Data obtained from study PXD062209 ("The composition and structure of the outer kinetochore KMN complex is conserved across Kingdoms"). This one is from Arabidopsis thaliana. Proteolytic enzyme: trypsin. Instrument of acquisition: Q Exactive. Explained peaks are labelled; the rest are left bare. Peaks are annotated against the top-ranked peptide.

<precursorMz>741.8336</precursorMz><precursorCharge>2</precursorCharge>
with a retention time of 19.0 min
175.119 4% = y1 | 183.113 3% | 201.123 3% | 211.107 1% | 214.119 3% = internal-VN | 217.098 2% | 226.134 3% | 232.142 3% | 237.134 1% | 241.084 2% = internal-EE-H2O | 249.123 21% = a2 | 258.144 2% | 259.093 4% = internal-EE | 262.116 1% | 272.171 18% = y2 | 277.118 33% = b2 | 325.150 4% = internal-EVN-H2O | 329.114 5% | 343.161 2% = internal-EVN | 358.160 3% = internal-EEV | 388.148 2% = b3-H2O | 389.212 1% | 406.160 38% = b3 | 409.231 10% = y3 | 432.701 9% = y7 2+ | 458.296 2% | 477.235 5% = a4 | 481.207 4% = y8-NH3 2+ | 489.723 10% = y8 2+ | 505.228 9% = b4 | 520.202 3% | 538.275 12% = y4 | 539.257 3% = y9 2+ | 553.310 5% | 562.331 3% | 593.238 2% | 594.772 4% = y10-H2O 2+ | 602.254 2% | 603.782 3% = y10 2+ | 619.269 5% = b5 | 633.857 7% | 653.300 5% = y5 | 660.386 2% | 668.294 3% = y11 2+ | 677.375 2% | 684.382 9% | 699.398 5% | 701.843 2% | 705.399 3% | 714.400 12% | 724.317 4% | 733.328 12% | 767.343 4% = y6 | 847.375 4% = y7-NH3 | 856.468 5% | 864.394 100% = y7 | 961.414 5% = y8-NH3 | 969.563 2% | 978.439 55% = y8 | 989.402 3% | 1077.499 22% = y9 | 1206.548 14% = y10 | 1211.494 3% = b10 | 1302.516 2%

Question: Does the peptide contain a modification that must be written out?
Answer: No, none.

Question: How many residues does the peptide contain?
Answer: Peptide length = 12 residues.

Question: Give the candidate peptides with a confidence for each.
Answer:
1. FEEVNPNDEHPR, 0.99